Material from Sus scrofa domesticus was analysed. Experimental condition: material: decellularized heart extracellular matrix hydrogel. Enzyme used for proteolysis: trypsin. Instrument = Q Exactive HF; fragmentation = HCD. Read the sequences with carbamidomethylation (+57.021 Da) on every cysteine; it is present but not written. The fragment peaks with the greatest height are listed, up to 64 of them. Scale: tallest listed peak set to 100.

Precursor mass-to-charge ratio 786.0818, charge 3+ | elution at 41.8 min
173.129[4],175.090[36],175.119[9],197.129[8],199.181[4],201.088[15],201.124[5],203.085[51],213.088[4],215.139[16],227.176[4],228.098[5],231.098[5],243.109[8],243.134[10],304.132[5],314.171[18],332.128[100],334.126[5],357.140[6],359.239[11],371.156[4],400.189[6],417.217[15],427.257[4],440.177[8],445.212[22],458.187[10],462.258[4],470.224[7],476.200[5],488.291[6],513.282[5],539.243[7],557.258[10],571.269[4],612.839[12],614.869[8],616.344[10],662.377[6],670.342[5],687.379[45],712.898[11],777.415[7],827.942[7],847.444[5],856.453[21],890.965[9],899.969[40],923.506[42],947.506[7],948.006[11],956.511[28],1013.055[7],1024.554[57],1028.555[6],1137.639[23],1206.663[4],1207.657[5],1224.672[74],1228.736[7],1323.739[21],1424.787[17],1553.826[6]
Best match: MAEILSGTETVSLTHVAQEALR - confident
Modifications: none
Molecular formula: C100H170N28O35S
Calculated mass: 2355.2104 Da
Error: +5.6 ppm
Share of listed intensity explained: 87%
Order not shown by the fragments: M1-A2, H15-V16, Q18-E19, A20-L21
Peak identities:
| m/z | ion |
|---|---|
| 175.119 | y1 |
| 359.239 | y3 |
| 616.344 | y5 |
| 687.379 | y6 |
| 923.506 | y8 |
| 462.258 | y8^2 |
| 1024.554 | y9 |
| 1137.639 | y10 |
| 1224.672 | y11 |
| 612.839 | y11^2 |
| 1323.739 | y12 |
| 662.377 | y12^2 |
| 1424.787 | y13 |
| 712.898 | y13^2 |
| 1553.826 | y14 |
| 777.415 | y14^2 |
| 827.942 | y15^2 |
| 856.453 | y16^2 |
| 899.969 | y17^2 |
| 956.511 | y18^2 |
| 1013.055 | y19^2 |
| 203.085 | b2 |
| 332.128 | b3 |
| 445.212 | b4 |
| 1206.663 | y11-H2O |
| 847.444 | y16-H2O^2 |
| 890.965 | y17-H2O^2 |
| 947.506 | y18-H2O^2 |
| 948.006 | y18-NH3^2 |
| 175.090 | a2 |
| 304.132 | a3 |
| 417.217 | a4 |
| 173.129 | internal-LS-CO |
| 197.129 | internal-LT-H2O |
| 199.181 | internal-IL-CO |
| 201.088 | internal-AE |
| 201.124 | internal-LS |
| 213.088 | internal-TE-H2O |
| 215.139 | internal-LT |
| 227.176 | internal-IL |
| 231.098 | internal-TE |
| 243.134 | internal-EI |
| 314.171 | internal-AEI |
| 427.257 | internal-AEIL |
| 1207.657 | y11-H2O M+1 |